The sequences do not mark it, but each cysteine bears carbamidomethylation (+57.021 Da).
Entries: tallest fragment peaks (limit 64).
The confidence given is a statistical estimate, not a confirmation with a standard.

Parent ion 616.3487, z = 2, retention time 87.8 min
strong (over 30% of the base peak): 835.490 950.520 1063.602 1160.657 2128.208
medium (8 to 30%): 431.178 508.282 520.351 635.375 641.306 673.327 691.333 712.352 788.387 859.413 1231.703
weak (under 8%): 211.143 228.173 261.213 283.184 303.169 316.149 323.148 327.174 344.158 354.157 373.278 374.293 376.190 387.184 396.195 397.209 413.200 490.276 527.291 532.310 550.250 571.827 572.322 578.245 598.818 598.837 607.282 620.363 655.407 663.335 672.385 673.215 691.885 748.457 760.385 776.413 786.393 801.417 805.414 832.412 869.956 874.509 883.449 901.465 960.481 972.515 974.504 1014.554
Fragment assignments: y3 = 373.28, y4 = 520.35, y5 = 635.38, y6 = 748.46, y7 = 835.49, y8 = 950.52, y9 = 1063.60, y9++ = 532.31, y10 = 1160.66, b4 = 397.21, b7 = 712.35, b8 = 859.41, b9 = 972.52, y10-H2O++ = 571.83, y10-NH3++ = 572.32, PL internal = 211.14, LDS internal = 316.15, LDF internal = 376.19, PLDS internal = 413.20, DSLD internal = 431.18
Peptide matches:
1) APLDSLDFLLK [0.99]
Modifications: none | Chemical formula: C58H94N12O17 | Error: -2.5 ppm | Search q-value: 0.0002 | Measured neutral mass: 1230.683 Da | Residues whose order the peaks leave open: L10-K11

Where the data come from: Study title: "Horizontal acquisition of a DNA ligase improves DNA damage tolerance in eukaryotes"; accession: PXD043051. Organism(s): Adineta vaga. The sample: material: whole animal soluble protein extract. Peptides were generated by digestion with trypsin. The instrument used was timsTOF Pro.